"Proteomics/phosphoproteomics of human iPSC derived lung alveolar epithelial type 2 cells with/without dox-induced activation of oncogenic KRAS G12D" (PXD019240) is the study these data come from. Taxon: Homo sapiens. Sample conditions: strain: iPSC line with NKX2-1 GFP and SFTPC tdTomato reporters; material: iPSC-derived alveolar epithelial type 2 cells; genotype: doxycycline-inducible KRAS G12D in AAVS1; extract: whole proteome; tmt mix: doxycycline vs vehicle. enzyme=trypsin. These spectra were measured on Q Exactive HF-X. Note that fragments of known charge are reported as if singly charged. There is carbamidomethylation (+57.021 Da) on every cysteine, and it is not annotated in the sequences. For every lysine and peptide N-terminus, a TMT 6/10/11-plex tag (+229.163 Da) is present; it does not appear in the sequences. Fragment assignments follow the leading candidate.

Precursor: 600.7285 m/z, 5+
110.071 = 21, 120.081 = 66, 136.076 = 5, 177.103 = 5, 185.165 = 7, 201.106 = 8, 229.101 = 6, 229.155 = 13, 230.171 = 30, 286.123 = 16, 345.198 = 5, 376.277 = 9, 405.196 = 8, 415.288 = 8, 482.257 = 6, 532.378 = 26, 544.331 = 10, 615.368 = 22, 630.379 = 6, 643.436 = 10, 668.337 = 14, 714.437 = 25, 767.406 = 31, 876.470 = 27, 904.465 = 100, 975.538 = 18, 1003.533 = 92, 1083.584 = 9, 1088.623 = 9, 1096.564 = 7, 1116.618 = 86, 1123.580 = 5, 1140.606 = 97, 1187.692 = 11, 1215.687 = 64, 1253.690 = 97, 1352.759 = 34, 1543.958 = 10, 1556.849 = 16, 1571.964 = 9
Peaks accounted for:
376.277 → y1
532.378 → y2
1083.584 → y6
1140.606 → y7
1253.690 → y8
1352.759 → y9
1556.849 → y11
345.198 → b1
482.257 → b2
668.337 → b3
767.406 → b4
904.465 → b5
1003.533 → b6
1116.618 → b7
1215.687 → b8
630.379 → y3-NH3
1123.580 → y7-NH3
876.470 → a5
975.538 → a6
1088.623 → a7
1187.692 → a8
201.106 → int PM-CO
229.101 → int PM
286.123 → int PMG
110.071 → immonium H
120.081 → immonium F
136.076 → immonium Y
230.171 → whole tag
Proposed peptides:
  DHWVHVLVPMGFVIGCYLDRK (confidence 0.99)
Modifications: only the fixed ones | Mass error: -0.6 ppm | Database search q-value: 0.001 | From protein: NADH dehydrogenase [ubiquinone] 1 beta subcomplex subunit 1 (NDUFB1, O75438) | Location: 10-30 | Order not shown by the fragments: P9-M10, G11-F12, C16-D19